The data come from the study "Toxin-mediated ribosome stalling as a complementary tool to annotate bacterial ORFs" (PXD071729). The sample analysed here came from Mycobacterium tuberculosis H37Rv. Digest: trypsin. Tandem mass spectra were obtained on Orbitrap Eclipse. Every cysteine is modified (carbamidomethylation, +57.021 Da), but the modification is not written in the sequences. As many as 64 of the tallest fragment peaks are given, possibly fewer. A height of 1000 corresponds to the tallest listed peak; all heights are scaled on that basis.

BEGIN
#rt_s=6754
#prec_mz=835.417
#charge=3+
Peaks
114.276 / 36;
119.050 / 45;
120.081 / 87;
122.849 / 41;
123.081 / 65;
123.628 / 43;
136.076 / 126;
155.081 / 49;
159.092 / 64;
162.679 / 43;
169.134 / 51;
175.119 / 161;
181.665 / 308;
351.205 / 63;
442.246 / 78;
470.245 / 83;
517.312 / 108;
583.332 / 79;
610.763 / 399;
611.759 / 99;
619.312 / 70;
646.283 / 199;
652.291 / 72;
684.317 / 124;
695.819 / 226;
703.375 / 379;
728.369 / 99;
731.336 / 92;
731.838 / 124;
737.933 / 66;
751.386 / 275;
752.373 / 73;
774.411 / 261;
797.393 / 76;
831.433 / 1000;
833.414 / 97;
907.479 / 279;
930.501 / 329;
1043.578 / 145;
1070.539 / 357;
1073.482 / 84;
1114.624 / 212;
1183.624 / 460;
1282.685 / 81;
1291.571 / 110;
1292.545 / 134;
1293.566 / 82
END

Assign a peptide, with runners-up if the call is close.
GPLTDAEIEM(ox)M(ox)AVALVGAGEAVATR (prob. 0.98)

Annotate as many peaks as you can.
- y9, 831.433
- y7, 703.375
- y10, 930.501
- y8, 774.411
- y12, 1114.624
- y1, 175.119
- y11, 1043.578
- b7, 684.317
- y5, 517.312
- b10, 1073.482
- b4-H2O, 351.205
- b2, 155.081
Further peaks fit a co-eluting peptide: FGPSVLYGVPNFFAR, charge 2, m/z 835.94; its peaks: y6 751.386, y8 907.479, y9 1070.539, y10 1183.624